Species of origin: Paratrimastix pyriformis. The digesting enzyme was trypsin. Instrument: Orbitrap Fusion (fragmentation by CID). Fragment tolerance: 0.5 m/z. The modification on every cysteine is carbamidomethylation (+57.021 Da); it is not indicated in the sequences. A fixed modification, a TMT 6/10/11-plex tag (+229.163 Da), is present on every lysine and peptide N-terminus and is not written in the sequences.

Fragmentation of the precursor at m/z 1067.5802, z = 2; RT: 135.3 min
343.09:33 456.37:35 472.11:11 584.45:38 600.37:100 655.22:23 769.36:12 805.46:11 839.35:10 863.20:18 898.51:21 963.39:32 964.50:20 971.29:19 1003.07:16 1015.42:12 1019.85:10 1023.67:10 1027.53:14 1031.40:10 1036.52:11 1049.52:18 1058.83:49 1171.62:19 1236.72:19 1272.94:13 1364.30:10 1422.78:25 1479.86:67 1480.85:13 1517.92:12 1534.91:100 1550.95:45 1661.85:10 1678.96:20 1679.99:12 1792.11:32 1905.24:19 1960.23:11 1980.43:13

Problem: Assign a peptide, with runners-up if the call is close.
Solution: {"IIQAGGECITFDQLALR": 0.99}

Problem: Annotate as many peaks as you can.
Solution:
1534.91: b12
600.37: y5
1479.86: y13
1058.83: precursor-H2O²⁺
1550.95: y14
584.45: b3
456.37: b2
343.09: b1
1792.11: y16
963.39: y8
1422.78: y12
655.22: b4
898.51: b7
1678.96: y15
964.50: y8+i
1236.72: y10
1171.62: b9
1480.85: y13+i
1272.94: b10
1679.99: y15+i
1517.92: b12-NH3
769.36: b6
1960.23: b16
472.11: y4
1661.85: y15-NH3